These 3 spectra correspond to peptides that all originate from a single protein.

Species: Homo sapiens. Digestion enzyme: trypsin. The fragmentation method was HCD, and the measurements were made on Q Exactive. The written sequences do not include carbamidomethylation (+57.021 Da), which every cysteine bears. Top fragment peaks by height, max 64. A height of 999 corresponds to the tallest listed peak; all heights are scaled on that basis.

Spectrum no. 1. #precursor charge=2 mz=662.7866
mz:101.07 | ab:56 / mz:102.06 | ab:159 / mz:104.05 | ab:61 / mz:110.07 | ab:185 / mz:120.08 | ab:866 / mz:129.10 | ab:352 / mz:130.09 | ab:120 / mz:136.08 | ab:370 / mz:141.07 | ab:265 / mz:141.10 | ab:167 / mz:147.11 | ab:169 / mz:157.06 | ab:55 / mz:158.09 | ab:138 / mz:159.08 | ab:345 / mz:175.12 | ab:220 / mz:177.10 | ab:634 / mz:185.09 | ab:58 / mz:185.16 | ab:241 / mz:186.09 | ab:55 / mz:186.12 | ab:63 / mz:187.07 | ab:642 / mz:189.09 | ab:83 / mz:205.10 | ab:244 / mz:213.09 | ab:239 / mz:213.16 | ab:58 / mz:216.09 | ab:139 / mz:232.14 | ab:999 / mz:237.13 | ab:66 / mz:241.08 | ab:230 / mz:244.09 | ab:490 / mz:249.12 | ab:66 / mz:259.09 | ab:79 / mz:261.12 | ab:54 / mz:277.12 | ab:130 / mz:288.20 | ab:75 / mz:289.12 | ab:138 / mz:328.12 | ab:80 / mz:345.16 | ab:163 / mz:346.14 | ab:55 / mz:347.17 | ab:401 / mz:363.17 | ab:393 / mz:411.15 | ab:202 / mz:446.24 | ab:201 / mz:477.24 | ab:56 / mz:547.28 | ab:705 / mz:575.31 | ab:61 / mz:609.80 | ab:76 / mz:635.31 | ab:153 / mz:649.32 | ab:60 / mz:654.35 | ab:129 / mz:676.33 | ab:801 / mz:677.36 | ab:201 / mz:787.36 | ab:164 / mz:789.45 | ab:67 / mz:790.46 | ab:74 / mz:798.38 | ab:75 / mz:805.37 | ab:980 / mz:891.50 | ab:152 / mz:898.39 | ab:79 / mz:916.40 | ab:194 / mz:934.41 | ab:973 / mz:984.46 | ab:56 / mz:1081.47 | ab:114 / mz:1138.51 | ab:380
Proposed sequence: GEGFEEETVDGR (0.99)
Fragment matches:
ion	m/z
y1	175.12
y2	232.14
y3	347.17
y4	446.24
y5	547.28
y6	676.33
y7	805.37
y8	934.41
y9	1081.47
y10	1138.51
b2	187.07
b3	244.09
y1-NH3	158.09
y7-H2O	787.36
y8-H2O	916.40
a2	159.08
GF-CO internal	177.10
GF internal	205.10
EE-H2O internal	241.08
FE-CO internal	249.12
EE internal	259.09
FE internal	277.12
Imm-E	102.06
Imm-F	120.08

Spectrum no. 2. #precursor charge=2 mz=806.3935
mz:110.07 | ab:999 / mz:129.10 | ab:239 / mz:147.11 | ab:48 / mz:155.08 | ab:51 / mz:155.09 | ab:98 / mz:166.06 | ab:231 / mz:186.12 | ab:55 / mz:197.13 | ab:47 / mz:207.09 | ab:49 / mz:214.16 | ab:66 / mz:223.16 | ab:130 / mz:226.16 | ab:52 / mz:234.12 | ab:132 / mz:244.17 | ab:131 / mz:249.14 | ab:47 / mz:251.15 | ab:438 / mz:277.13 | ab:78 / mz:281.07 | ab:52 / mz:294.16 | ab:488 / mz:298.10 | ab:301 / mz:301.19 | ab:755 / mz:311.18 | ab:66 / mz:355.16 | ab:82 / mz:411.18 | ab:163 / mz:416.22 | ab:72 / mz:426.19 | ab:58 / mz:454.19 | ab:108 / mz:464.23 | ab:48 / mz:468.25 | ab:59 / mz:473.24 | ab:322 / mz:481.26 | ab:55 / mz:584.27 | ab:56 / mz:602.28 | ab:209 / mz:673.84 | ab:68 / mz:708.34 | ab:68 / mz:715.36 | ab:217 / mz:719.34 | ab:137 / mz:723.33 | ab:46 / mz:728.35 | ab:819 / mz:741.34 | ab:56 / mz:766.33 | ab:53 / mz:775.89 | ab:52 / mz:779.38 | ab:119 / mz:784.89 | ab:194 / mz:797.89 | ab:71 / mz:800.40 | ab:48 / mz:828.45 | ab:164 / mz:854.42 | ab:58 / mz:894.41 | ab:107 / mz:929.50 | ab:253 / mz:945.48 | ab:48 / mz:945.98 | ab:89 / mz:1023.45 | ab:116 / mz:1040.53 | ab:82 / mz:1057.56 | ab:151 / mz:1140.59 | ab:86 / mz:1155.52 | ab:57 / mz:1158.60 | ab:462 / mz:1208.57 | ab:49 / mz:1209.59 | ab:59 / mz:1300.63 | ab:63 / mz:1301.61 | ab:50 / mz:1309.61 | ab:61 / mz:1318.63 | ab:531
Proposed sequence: [Carbamyl]-IHCTQTLLEGDGPK (0.85)
Fragment matches:
ion	m/z
y1	147.11
y2	244.17
y3	301.19
y4	416.22
y5	473.24
y6	602.28
y7	715.36
y8	828.45
y9	929.50
y10	1057.56
y11	1158.60
y12	1318.63
y13++	728.35
b2	294.16
b3	454.19
y2-H2O	226.16
y6-H2O	584.27
y10-NH3	1040.53
y11-H2O	1140.59
y12-H2O	1300.63
y12-NH3	1301.61
y13-H2O++	719.34
b6-H2O	766.33
a1	129.10
a3	426.19
parent-NH3++	797.89
GP internal	155.08
HC internal	298.10
Imm-H	110.07

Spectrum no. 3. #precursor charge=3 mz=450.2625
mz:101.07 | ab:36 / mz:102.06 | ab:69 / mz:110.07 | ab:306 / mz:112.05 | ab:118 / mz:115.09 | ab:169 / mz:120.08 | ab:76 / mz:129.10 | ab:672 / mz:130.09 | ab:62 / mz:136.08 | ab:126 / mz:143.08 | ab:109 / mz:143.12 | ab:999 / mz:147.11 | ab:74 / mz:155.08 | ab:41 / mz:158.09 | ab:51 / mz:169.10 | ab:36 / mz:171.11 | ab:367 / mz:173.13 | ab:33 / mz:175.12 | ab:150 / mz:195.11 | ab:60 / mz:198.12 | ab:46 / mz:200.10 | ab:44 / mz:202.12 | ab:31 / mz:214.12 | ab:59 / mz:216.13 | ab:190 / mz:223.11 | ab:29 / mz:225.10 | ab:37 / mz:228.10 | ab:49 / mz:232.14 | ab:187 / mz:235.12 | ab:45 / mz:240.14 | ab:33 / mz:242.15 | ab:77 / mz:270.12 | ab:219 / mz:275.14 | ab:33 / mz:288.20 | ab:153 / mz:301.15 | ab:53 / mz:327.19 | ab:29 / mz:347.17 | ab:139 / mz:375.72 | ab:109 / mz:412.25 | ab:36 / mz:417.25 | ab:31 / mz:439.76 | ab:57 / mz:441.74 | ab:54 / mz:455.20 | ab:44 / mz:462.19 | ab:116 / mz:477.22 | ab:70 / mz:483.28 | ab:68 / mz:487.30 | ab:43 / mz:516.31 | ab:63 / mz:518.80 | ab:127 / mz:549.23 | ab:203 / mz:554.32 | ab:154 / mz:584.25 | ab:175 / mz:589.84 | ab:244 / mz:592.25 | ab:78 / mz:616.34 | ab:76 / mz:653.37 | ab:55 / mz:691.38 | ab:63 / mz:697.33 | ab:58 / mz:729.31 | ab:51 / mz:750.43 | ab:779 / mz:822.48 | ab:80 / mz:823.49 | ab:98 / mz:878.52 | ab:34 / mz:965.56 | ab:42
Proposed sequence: AVAAASKPHVEIR (0.99)
Fragment matches:
ion	m/z
y1	175.12
y2	288.20
y3	417.25
y4	516.31
y5	653.37
y5++	327.19
y6	750.43
y6++	375.72
y7	878.52
y7++	439.76
y8	965.56
y8++	483.28
y9++	518.80
y10++	554.32
y11++	589.84
b2	171.11
b3	242.15
y1-NH3	158.09
a2	143.12
AA-CO internal	115.09
AA internal	143.08
SK-H2O internal	198.12
AAA internal	214.12
SK internal	216.13
PH internal	235.12
AAAS internal	301.15
Imm-E	102.06
Imm-H	110.07

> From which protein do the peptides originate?
Cellular retinoic acid-binding protein 1 (CRABP1, P29762).

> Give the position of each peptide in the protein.
AVAAASKPHVEIR (33-45), GEGFEEETVDGR (69-80), IHCTQTLLEGDGPK (94-107).

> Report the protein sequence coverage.
Residues covered: 39; residues in the protein: 137; coverage: 28%.